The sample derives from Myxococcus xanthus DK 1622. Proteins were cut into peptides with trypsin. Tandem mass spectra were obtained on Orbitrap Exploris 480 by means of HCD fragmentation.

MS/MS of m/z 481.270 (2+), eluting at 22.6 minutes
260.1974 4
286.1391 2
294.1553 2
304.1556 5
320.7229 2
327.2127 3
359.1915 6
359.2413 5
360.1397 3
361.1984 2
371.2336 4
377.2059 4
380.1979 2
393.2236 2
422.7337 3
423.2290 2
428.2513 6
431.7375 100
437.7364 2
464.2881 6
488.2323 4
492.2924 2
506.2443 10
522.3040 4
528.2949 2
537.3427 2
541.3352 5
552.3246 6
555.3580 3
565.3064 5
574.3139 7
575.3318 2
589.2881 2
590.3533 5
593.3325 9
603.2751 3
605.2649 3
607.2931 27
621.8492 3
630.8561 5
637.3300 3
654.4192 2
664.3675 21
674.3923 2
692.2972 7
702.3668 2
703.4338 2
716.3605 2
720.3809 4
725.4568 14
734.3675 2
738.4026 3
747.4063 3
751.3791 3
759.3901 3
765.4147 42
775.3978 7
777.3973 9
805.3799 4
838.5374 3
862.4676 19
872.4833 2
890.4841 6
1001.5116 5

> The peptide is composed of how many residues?
The peptide has 9 residues.

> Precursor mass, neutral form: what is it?
That works out to 960.525 Da: (m/z − 1.00728) × 2.

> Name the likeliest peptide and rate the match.
VPTAEGFLK
Posterior probability: 0.99

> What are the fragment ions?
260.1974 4 y2
286.1391 2 unassigned
294.1553 2 unassigned
304.1556 5 unassigned
320.7229 2 unassigned
327.2127 3 unassigned
359.1915 6 unassigned
359.2413 5 unassigned
360.1397 3 unassigned
361.1984 2 unassigned
371.2336 4 unassigned
377.2059 4 unassigned
380.1979 2 unassigned
393.2236 2 unassigned
422.7337 3 y8-H2O++
423.2290 2 y8-NH3++
428.2513 6 unassigned
431.7375 100 y8++
437.7364 2 unassigned
464.2881 6 y4
488.2323 4 unassigned
492.2924 2 unassigned
506.2443 10 unassigned
522.3040 4 unassigned
528.2949 2 unassigned
537.3427 2 unassigned
541.3352 5 unassigned
552.3246 6 unassigned
555.3580 3 unassigned
565.3064 5 unassigned
574.3139 7 unassigned
575.3318 2 unassigned
589.2881 2 unassigned
590.3533 5 unassigned
593.3325 9 y5
603.2751 3 internal PTAEGF
605.2649 3 unassigned
607.2931 27 unassigned
621.8492 3 unassigned
630.8561 5 unassigned
637.3300 3 unassigned
654.4192 2 unassigned
664.3675 21 y6
674.3923 2 unassigned
692.2972 7 unassigned
702.3668 2 unassigned
703.4338 2 unassigned
716.3605 2 unassigned
720.3809 4 unassigned
725.4568 14 unassigned
734.3675 2 unassigned
738.4026 3 unassigned
747.4063 3 y7-H2O
751.3791 3 unassigned
759.3901 3 unassigned
765.4147 42 y7
775.3978 7 unassigned
777.3973 9 unassigned
805.3799 4 unassigned
838.5374 3 unassigned
862.4676 19 y8
872.4833 2 unassigned
890.4841 6 unassigned
1001.5116 5 unassigned
Another precursor seems to contribute: GVHVVTVNDYLAR [z=3] - 294.1553 b3, 359.2413 y3, 393.2236 b4, 492.2924 b5, 522.3040 y4, 637.3300 y5, 751.3791 y6